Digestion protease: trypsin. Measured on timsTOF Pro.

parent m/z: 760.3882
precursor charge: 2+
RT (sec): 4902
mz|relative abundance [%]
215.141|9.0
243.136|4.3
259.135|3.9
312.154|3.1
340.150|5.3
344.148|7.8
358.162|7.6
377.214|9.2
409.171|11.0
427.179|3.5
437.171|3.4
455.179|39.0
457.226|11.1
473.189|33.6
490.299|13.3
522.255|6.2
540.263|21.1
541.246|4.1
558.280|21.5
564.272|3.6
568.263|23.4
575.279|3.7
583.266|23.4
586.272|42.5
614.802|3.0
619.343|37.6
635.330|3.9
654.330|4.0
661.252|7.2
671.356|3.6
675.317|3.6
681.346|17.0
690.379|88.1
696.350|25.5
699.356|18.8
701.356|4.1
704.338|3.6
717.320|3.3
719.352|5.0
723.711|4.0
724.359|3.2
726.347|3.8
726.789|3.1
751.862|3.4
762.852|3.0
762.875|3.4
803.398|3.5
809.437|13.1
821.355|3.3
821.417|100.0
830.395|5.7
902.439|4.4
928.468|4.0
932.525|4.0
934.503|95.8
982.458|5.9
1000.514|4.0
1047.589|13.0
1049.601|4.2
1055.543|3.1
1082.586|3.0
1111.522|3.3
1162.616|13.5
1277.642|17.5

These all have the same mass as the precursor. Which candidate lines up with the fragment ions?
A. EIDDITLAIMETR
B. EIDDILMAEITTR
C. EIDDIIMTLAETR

B
Ion matches (b and y): 8 for A, 15 for B and 12 for C.

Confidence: very strong
Annotated peaks: 377.214 = y3, 490.299 = y4, 619.343 = y5, 690.379 = y6, 821.417 = y7, 934.503 = y8, 1047.589 = y9, 1162.616 = y10, 1277.642 = y11, 243.136 = b2, 358.162 = b3, 473.189 = b4, 586.272 = b5, 699.356 = b6, 830.395 = b7, 340.150 = b3-18, 455.179 = b4-18, 568.263 = b5-18, 681.346 = b6-18, 215.141 = a2, 558.280 = a5, 344.148 = IDD internal, 457.226 = IDDI internal